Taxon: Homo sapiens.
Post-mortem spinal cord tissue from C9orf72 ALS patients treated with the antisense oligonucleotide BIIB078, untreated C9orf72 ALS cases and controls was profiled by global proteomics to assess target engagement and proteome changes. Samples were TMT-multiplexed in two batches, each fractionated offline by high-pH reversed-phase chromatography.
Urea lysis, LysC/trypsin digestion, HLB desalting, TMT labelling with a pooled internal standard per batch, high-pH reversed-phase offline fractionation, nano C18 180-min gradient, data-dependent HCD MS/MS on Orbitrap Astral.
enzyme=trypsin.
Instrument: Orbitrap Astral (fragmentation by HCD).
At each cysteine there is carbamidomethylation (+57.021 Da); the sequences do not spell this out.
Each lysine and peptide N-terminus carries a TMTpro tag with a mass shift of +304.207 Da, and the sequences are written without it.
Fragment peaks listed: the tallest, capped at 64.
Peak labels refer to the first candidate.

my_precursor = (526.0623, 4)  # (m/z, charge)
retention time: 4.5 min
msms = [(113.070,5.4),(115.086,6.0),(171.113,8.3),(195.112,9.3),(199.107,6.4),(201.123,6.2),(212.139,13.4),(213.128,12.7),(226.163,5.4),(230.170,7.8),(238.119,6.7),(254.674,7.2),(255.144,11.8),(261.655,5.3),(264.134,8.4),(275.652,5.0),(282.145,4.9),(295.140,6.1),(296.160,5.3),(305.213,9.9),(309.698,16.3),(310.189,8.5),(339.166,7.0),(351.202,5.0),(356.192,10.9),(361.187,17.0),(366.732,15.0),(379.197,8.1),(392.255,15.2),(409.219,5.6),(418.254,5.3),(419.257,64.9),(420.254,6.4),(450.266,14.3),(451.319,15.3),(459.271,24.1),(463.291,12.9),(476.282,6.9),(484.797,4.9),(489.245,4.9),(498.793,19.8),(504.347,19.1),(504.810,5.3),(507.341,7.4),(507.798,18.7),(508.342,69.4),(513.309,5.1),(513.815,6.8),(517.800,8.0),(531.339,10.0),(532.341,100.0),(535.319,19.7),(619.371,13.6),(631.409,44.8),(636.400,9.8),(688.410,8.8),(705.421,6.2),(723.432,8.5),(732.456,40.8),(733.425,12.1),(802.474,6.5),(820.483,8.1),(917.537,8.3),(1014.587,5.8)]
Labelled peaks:
y1 +K: 451.319
y1^2: 226.163
y2 +G: 508.342
y2^2: 254.674
y3 +Q: 636.400
y4 +S: 723.432
y5 +P: 820.483
y6 +P: 917.537
y6^2: 459.271
y7 +P: 1014.587
y7^2: 507.798
b1 +N: 419.257
b2 +I: 532.341
b3 +V: 631.409
b4 +T: 732.456
b11^2: 733.425
y3-NH3: 619.371
y3-NH3^2: 310.189
y4-H2O: 705.421
y5-H2O: 802.474
y6-H2O^2: 450.266
y7-H2O^2: 498.793
b6-H2O^2: 484.797
b7-H2O^2: 535.319
a2: 504.347
int(TP-CO): 171.113
int(PP): 195.112
int(TP): 199.107
int(VT): 201.123
int(PR(+0.98)): 255.144
int(PPS-H2O): 264.134
int(PPS): 282.145
int(TPP): 296.160
int(TPR(+0.98)): 356.192
int(PPPS): 379.197
whole tag: 305.213
Potential peptides: {"NIVTPR(+0.98)TPPPSQGK": "90%"}
Precursor mass error: +0.6 ppm; Matched intensity: 73%; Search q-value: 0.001; Protein: Myelin basic protein (MBP, P02686); Protein positions: 226-239; Organism: Homo sapiens